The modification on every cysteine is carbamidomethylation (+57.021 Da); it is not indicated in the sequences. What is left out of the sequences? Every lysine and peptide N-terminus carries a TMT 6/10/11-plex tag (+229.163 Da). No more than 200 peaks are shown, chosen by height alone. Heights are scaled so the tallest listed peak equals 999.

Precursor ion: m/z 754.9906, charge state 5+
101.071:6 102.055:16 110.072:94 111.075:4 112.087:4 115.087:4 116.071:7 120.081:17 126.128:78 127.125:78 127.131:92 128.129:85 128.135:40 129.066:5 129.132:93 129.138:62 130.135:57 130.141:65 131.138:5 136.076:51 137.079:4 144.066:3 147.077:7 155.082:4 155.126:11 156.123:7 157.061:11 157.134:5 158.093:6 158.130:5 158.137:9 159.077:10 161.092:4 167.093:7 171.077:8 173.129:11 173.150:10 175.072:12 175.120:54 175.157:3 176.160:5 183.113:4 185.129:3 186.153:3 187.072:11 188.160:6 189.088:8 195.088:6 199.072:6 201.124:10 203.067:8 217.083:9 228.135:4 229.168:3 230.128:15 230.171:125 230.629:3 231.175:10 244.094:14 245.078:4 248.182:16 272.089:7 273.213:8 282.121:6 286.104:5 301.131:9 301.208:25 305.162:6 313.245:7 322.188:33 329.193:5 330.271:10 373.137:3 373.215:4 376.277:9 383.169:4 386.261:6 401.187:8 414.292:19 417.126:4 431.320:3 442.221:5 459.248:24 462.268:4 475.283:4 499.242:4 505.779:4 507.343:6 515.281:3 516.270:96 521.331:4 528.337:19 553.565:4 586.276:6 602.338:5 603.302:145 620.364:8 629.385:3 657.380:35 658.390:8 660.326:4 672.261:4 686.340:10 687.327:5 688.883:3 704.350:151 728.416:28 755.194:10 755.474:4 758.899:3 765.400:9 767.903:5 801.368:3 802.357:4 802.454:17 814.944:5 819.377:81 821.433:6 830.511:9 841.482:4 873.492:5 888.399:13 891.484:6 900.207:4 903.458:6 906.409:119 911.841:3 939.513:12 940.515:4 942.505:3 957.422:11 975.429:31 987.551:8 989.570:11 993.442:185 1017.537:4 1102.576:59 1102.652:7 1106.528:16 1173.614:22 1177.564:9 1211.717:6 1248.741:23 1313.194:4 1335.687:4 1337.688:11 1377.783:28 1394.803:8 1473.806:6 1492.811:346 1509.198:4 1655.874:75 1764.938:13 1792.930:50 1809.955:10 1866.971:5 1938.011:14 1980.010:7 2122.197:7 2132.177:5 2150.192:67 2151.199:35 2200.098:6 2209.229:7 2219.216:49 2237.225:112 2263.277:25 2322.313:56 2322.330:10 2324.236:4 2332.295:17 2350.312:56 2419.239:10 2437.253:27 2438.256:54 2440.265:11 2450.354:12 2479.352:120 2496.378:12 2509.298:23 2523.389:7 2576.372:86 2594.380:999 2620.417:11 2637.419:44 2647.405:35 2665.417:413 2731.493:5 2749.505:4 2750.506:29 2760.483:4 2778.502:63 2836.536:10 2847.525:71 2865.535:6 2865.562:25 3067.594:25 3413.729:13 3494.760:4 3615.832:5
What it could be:
1. AINEAYKEDYHKSLEDALSSDTSGHFR: 99%
Modifications: only the fixed ones
Precursor error: +0.3 ppm
Intensity explained: 87%
Bond coverage: 26 of 26
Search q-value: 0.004
Protein's organism: Homo sapiens
Observed mass: 3769.917 Da
Fragment matches:
y1: 175.120
y2: 322.188
y3: 459.248
y3++: 230.128
y4: 516.270
y5: 603.302
y6: 704.350
y7: 819.377
y8: 906.409
y9: 993.442
y10: 1106.528
y11: 1177.564
b1: 301.208
b2: 414.292
b3: 528.337
b4: 657.380
b5: 728.416
b6: 891.484
b7: 1248.741
b8: 1377.783
b9: 1492.811
b10: 1655.874
b11: 1792.930
b12: 2150.192
b13: 2237.225
b14: 2350.312
b15: 2479.352
b16: 2594.380
b17: 2665.417
b18: 2778.502
b19: 2865.535
b21: 3067.594
y1-NH3: 158.093
y2-NH3: 305.162
y3-NH3: 442.221
y4-NH3: 499.242
y5-NH3: 586.276
y6-H2O: 686.340
y6-NH3: 687.327
y7-H2O: 801.368
y7-NH3: 802.357
y7-H2O++: 401.187
y8-H2O: 888.399
y9-H2O: 975.429
b12-H2O: 2132.177
b13-H2O: 2219.216
b14-H2O: 2332.295
b16-H2O: 2576.372
b17-H2O: 2647.405
b18-H2O: 2760.483
b19-H2O: 2847.525
a1: 273.213
a4: 629.385
a11: 1764.938
a12: 2122.197
a13: 2209.229
a14: 2322.313
a17: 2637.419
a18: 2750.506
int SS-CO: 147.077
int SS-H2O: 157.061
int AL-CO: 157.134
int DA-CO: 159.077
int TS-CO: 161.092
int GH-CO: 167.093
int TS-H2O: 171.077
int SL-CO: 173.129
int SS: 175.072
int SL-H2O: 183.113
int AL: 185.129
int DA: 187.072
int TS: 189.088
int GH: 195.088
int DT-H2O: 199.072
int SL: 201.124
int SD: 203.067
int DT: 217.083
int IN: 228.135
int NE: 244.094
int ED: 245.078
int SGH: 282.121
int YH: 301.131
int TSGH: 383.169
int YK: 521.331
int KED: 602.338
int YHK: 658.390
int YKED: 765.400
imm(E): 102.055
imm(H): 110.072
imm(R-NH3): 112.087
imm(F): 120.081
imm(Y): 136.076
whole tag: 230.171
tag reporter: 126.128
tag reporter: 127.125
tag reporter: 127.131
tag reporter: 128.129
tag reporter: 128.135
tag reporter: 129.132
tag reporter: 129.138
tag reporter: 130.135
tag reporter: 130.141
tag reporter: 131.138
imm(H) M+1: 111.075
imm(Y) M+1: 137.079
y3++ M+1: 230.629
whole tag M+1: 231.175
b12 M+1: 2151.199

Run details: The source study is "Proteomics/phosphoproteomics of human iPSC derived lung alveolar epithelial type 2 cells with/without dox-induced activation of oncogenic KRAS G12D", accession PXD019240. The sample was obtained from Homo sapiens. Digestion of the proteins employed trypsin. Analysis was carried out on Q Exactive HF-X. Processing: isotope clusters collapsed and converted to charge 1; other peaks left as measured.